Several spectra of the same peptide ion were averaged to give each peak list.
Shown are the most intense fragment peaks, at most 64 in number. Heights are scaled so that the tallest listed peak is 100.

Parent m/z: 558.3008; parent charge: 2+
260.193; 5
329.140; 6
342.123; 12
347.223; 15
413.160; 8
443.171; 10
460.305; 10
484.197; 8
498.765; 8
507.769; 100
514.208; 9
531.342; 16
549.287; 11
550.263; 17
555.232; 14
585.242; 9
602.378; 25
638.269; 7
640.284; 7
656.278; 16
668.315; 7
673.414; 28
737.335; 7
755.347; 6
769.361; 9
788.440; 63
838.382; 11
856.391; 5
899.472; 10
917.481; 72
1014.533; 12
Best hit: TPEDAAAISIK (very high)
Elemental formula: C48H82N12O18 | Explained intensity: 92% | Cleavages seen: 9 of 10 | Residues whose order the peaks leave open: I10-K11
Marked peaks:
y2	260.193
int DAAA	329.140
int PED	342.123
y3	347.223
int PEDA	413.160
b4	443.171
y4	460.305
int PEDAA	484.197
y10-18^2+	498.765
y10^2+	507.769
b5	514.208
y5	531.342
p-18^2+	549.287
int PEDAAA	555.232
b6	585.242
y6	602.378
b7-18	638.269
b7	656.278
y7	673.414
b8	769.361
y8	788.440
b9-18	838.382
b9	856.391
y9-18	899.472
y9	917.481
y10	1014.533

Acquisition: Organism of origin: Zea mays. Fragmentation used: CID.